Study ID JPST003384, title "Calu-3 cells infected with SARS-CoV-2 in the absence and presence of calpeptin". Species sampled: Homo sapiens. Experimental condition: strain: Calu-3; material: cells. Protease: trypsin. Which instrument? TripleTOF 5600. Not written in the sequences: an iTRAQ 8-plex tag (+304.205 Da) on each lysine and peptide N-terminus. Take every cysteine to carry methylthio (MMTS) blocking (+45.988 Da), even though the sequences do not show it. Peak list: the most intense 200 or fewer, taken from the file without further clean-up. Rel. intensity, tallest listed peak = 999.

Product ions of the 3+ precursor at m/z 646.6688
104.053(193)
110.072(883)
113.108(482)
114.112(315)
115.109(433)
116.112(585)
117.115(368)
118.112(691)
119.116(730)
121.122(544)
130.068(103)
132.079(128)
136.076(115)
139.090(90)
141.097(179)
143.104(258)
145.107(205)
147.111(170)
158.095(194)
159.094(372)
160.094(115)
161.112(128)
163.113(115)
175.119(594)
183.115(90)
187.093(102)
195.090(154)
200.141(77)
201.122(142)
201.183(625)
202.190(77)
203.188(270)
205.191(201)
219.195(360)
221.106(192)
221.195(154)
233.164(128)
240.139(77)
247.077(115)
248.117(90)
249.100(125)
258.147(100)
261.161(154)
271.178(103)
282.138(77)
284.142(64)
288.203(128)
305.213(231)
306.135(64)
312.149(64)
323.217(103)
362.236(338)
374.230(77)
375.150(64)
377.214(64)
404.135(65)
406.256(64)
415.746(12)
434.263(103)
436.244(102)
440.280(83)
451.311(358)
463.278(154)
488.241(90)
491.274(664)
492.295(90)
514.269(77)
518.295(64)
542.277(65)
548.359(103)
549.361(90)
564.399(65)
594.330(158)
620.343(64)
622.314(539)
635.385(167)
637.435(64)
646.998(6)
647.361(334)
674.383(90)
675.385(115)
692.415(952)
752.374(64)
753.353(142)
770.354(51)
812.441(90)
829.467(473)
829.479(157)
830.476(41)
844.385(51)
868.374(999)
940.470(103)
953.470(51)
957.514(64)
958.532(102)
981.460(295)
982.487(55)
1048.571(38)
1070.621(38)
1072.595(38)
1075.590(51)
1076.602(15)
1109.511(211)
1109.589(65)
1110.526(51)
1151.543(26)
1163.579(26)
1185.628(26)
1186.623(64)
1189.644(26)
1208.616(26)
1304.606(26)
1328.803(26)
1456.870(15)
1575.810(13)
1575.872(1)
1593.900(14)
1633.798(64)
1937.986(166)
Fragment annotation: immonium M 104.05; immonium H 110.07; reporter ion 113.11; reporter ion 114.11; reporter ion 115.11; reporter ion 116.11; reporter ion 117.12; reporter ion 118.11; reporter ion 119.12; reporter ion 121.12; y1-NH3 158.10; y1 175.12; internal-SL 201.12; internal-LF-CO 233.16; internal-LF 261.16; y2-NH3 271.18; y2 288.20; intact tag 305.21; b1 362.24; a2 463.28; b2 491.27; y4 548.36; a3 594.33; b3 622.31; y5 635.39; y6-H2O 674.38; y6-NH3 675.39; y6 692.42; b11++ 752.37; b4 753.35; y7-NH3 812.44; y7 829.47; y7 isotope 830.48; b5 868.37; a6 953.47; y8 957.51; b6 981.46; y9 1070.62; b7 1109.51; y10 1185.63; prec 1937.99
Best candidate: GEMMDLQHGSLFLR 0.99
Modified residues: only the fixed ones
Formula: C77[13C]7H136N23[15N]O24S2
Theoretical neutral mass: 1936.9806 Da
Intensity explained: 61%
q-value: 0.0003
Source protein: L-lactate dehydrogenase A chain (LDHA, P00338)
Location: 60-73
Protein's organism: Homo sapiens
Observed mass: 1936.985 Da
Order not shown by the fragments: none